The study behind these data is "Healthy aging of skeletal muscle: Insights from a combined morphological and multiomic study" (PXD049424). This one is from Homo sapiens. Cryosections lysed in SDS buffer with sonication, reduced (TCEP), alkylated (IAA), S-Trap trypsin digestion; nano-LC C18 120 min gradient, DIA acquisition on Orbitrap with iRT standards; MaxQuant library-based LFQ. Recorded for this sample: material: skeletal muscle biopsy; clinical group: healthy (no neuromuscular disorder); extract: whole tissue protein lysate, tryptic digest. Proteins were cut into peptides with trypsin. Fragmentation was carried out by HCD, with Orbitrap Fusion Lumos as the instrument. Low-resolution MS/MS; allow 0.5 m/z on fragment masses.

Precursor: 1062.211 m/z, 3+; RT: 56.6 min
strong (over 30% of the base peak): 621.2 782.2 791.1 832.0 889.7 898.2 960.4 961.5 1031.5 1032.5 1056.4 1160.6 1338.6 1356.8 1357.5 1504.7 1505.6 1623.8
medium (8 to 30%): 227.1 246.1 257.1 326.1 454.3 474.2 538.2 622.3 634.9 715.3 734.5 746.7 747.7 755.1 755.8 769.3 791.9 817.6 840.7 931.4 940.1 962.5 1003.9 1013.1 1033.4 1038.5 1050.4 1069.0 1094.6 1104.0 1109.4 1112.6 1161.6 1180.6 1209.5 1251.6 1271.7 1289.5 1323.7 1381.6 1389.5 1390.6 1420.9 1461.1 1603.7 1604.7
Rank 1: QGASKPSRPTEEIQAVDTQEAPEIFLDVK selected as M+1
Certainty: probable, 90%
Bonds covered: 16 of 28; Protein match: Titin (TTN, Q8WZ42)
Ion assignments:
ion	m/z
y2	246.1
b3	257.1
b4-H2O	326.1
y4	474.2
y5	621.2
b12²⁺	634.9
b14²⁺	755.8
b15²⁺	791.1
b23³⁺	817.6
b16²⁺	840.7
b17²⁺	898.2
y8	960.4
y8 isotope	961.5
b19-NH3²⁺ or b19-H2O²⁺	1003.9
y9	1031.5
y9 isotope	1032.5
b21-NH3²⁺ or b21-H2O²⁺	1104.0
b21²⁺	1112.6
y10	1160.6
y10 isotope	1161.6
y11-NH3	1271.7
y24²⁺	1356.8
b13	1381.6
y12	1389.5
y12 isotope	1390.6
y25²⁺	1420.9
b27-NH3²⁺ or b27-H2O²⁺	1461.1
y13	1504.7
y13 isotope	1505.6
y14	1603.7
y14 isotope	1604.7